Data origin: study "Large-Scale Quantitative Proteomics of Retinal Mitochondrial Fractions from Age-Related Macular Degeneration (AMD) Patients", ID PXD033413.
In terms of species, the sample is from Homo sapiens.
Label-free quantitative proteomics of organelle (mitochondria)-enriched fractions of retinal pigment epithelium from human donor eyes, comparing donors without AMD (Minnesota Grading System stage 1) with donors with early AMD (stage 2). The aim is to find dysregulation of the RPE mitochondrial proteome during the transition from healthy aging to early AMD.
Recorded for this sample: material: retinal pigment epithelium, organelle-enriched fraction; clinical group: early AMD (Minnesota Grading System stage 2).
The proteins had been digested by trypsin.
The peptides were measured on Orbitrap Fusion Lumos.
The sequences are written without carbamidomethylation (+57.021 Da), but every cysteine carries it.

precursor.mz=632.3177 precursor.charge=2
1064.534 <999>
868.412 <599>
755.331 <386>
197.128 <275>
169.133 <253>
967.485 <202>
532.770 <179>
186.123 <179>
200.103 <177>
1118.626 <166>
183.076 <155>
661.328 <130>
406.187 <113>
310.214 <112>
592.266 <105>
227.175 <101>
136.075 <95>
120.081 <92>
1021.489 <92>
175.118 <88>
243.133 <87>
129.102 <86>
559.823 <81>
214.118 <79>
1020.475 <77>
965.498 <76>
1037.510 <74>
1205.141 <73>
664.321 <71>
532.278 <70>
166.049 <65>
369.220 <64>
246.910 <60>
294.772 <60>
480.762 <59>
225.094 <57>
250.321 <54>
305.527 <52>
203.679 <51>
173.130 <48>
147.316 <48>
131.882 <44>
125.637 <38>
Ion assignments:
y1 175.118
y3 406.187
y4 592.266
y5 755.331
y6 868.412
y7 967.485
y8 1064.534
y8 2+ 532.770
b2 200.103
b2-NH3 183.076
internal PV-CO 169.133
internal PV 197.128
internal PVL 310.214
Imm-Y 136.075
Peptide candidates:
1) AQPVLYWCAR	almost certain
Modifications: only the fixed ones | Formula: C58H86N16O14S | Matched intensity: 63% | Backbone bonds with an ion: 7 of 9 | Organism: Homo sapiens | Observed mass: 1262.621 Da